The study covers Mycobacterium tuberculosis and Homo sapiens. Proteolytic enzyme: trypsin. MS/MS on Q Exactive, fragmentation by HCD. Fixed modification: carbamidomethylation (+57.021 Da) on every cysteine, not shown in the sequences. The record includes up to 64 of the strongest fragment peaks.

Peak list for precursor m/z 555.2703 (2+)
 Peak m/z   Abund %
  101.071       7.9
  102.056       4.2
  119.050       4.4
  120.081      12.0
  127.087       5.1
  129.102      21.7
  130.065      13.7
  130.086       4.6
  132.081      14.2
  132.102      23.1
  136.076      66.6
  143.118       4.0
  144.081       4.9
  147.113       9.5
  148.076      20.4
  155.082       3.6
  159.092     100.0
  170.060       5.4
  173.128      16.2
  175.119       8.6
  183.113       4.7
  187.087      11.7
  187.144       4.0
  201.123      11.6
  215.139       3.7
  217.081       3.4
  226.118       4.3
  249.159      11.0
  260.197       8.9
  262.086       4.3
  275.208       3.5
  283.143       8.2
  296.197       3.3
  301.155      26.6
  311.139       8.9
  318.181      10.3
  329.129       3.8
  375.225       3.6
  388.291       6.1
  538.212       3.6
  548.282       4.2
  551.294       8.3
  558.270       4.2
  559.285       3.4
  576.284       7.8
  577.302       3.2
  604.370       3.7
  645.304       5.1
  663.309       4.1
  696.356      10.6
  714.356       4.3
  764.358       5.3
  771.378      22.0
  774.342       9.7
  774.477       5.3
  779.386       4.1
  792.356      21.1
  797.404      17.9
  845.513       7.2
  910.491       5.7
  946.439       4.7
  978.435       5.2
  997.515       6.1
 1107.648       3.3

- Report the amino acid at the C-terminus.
  Leucine or isoleucine, symbol L/I.

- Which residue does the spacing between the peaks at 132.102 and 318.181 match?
  Spacing 186.079 -> tryptophan (W), residue mass 186.079.

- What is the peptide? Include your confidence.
  1. KTCSVSEWI - 98%

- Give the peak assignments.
  159.092 (imm. W); 132.102 (y1+); 792.356 (b7+); 318.181 (y2+); 774.342 (b7-H2O+); 576.284 (b5+); 764.358 (a7+); 978.435 (b8+); 645.304 (b6-H2O+); 558.270 (b5-H2O+); 102.056 (imm. E); 548.282 (a5+); 663.309 (b6+)

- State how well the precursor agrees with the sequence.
  The calculated m/z comes out at 555.2684, for an error of +3.4 ppm.

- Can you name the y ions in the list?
  y1 and y2.

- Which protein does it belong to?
  Beta-microseminoprotein (MSMB, P08118, Homo sapiens), residues 105 to 113.

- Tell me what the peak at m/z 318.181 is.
  m/z 318.181 is due to y2+, that is, the last 2 residues (WI), charge 1+.